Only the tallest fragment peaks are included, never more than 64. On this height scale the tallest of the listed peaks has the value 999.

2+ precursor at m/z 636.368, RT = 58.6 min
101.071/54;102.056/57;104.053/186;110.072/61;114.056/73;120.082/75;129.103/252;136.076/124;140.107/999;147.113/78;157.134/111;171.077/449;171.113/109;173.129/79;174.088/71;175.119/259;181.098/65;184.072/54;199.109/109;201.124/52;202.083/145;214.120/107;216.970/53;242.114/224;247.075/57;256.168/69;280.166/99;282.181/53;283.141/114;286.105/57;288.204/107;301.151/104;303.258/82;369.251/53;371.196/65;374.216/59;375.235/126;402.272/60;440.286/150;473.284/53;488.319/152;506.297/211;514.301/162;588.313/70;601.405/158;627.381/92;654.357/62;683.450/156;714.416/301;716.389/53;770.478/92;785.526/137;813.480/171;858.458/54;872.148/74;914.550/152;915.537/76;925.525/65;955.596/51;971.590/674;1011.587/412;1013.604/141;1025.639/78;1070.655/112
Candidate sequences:
#1 NSVGEK(+56.03)ILSLR: 0.90
Elemental formula: C55H98N16O18
Protein's organism: Homo sapiens
Order not shown by the fragments: N1-S2, G4-E5
Peak identities:
  971.590 y8
  175.119 y1
  601.405 y5
  488.319 y4
  202.083 b2
  785.526 y6
  375.235 y3
  283.141 b3-18
  1070.655 y9
  288.204 y2
  301.151 b3
  174.088 a2
  371.196 int GEK(+56.03)
  102.056 immonium E
  184.072 b2-18

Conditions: The sample analysed here came from Homo sapiens. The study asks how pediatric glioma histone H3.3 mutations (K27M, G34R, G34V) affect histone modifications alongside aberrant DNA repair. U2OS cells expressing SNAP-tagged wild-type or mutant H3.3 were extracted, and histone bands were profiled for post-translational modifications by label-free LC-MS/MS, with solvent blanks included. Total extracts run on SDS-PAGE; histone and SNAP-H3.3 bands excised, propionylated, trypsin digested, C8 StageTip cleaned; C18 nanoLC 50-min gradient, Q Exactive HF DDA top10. Recorded for this sample: strain: U2OS; material: cells (histone gel bands from total extract). For digestion, trypsin was used. Instrument: Q Exactive HF; fragmentation: HCD.